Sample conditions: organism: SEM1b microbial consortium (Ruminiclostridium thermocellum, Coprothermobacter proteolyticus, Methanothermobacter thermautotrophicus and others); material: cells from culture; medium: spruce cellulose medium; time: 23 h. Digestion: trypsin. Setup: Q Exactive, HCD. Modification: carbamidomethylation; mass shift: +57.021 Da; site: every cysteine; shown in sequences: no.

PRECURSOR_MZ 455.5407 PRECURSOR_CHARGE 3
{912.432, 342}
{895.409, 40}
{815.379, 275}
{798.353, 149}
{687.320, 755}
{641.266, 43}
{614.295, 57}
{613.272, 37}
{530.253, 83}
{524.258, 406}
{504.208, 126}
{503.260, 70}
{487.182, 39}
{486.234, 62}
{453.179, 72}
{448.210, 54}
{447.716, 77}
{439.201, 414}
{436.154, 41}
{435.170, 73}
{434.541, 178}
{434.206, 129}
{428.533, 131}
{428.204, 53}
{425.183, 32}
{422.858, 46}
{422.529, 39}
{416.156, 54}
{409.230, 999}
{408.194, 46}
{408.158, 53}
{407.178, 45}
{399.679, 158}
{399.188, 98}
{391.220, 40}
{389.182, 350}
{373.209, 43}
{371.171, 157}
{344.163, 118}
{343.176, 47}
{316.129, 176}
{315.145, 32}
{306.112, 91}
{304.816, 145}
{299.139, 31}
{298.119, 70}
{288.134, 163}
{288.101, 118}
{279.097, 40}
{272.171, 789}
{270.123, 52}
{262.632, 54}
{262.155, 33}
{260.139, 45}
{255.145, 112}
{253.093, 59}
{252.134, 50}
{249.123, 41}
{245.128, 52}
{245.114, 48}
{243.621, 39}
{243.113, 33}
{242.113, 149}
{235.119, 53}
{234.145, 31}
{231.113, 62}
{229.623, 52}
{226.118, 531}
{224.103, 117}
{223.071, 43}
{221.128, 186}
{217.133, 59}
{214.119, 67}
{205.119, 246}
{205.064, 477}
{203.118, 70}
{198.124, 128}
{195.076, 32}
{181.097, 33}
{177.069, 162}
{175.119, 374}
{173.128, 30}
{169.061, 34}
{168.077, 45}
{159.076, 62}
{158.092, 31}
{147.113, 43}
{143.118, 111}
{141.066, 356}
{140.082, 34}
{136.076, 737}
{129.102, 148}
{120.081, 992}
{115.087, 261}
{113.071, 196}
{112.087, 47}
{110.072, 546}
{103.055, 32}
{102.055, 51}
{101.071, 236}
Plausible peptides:
1. M[Oxidation]GTFPQYDHPR: near certain, 99%
PTMs: oxidation on M1; Formula: C60H85N17O18S; Calculated monoisotopic mass: 1363.5979 Da; Precursor error: +1.7 ppm; Explained intensity: 77%; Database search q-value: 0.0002; Organism: Acetivibrio thermocellus; Measured neutral mass: 1363.600 Da; Stretches of unproven order: M1-G2
Explained peaks: immonium Q 101.071, immonium H 110.072, immonium R-17 112.087, immonium F 120.081, immonium Y 136.076, b2-64 141.066, y1-17 158.092, internal GT 159.076, y1 175.119, a2 177.069, internal PQ-28 198.124, b2 205.064, y3^2 205.119, internal FP-28 217.133, internal TF-28 221.128, internal PQ 226.118, internal TF-18 231.113, internal HP 235.119, b3-64 242.113, internal FP 245.128, internal TF 249.123, internal DH 253.093, y2-17 255.145, y4^2 262.632, y2 272.171, internal YD 279.097, b3-18 288.101, b3 306.112, y5^2 344.163, b4-64 389.182, y3-18 391.220, y6-18^2 399.188, y6-17^2 399.679, y6^2 408.194, y3 409.230, internal YDH 416.156, a4 425.183, precursor-64^3 434.206, precursor-64^3+i 434.541, b4-18 435.170, y7-18^2 447.716, y7-17^2 448.210, b4 453.179, b5-64 486.234, internal PQYD 504.208, y4 524.258, y8^2 530.253, b6-64 614.295, internal PQYDH 641.266, y5 687.320, y6-17 798.353, y6 815.379, y7-17 895.409, y7 912.432